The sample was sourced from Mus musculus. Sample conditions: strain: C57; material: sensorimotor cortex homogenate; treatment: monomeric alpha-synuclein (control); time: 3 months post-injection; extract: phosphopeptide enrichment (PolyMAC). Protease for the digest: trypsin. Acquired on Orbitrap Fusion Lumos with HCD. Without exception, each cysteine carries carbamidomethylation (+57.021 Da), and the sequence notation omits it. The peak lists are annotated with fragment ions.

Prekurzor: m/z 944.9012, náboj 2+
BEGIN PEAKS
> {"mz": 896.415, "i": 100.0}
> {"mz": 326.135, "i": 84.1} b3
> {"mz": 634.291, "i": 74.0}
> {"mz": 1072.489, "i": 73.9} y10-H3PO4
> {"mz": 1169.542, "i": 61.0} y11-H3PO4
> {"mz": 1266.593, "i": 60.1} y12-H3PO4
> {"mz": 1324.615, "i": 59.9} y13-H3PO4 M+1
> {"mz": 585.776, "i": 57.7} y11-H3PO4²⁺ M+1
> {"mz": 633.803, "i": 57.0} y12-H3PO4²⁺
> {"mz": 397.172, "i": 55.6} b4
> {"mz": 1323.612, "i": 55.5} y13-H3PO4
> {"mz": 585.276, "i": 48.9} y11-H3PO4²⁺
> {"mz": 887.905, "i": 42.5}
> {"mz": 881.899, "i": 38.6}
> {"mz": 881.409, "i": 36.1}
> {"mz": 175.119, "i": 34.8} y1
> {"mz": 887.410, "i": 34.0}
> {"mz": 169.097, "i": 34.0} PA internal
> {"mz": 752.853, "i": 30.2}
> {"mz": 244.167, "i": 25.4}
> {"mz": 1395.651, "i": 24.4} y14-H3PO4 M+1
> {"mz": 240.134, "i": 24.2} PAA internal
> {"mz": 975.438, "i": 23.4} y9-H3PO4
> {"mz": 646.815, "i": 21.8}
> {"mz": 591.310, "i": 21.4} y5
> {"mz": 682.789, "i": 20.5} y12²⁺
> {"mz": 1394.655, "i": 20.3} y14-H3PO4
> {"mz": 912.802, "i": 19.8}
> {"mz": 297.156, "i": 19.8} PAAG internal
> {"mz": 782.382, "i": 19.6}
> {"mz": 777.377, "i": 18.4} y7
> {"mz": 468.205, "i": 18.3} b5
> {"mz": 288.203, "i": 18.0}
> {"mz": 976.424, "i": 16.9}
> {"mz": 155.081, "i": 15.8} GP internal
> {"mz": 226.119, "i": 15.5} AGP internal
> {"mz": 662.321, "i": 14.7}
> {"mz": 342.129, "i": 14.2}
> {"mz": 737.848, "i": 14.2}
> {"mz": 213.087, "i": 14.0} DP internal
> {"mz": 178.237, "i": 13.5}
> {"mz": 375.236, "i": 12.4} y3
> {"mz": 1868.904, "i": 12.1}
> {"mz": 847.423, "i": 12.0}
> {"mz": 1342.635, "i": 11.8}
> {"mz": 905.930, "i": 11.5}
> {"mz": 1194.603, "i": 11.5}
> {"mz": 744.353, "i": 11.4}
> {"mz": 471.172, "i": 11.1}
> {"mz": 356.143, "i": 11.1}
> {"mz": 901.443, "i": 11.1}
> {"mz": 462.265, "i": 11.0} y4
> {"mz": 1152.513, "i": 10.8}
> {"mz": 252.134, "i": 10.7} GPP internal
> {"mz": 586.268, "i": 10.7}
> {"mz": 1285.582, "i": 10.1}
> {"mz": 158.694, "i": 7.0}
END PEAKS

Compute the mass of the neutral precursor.
Take the m/z, subtract 1.00728, multiply what remains by 2, and you get 1887.788 Da.

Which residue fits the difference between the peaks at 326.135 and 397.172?
It works out to 71.037, which fits alanine (A) (residue mass 71.037).

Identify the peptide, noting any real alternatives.
[+42.0106]-ADPAAGPPPS[+79.9663]EGEESTVR
Probability: 0.99

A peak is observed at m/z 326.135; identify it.
At m/z 326.135 the ion is b3, which denotes the first 3 residues (ADP), charge 1+.

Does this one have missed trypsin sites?
Missed cleavages: none.

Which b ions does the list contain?
b3, b4 and b5.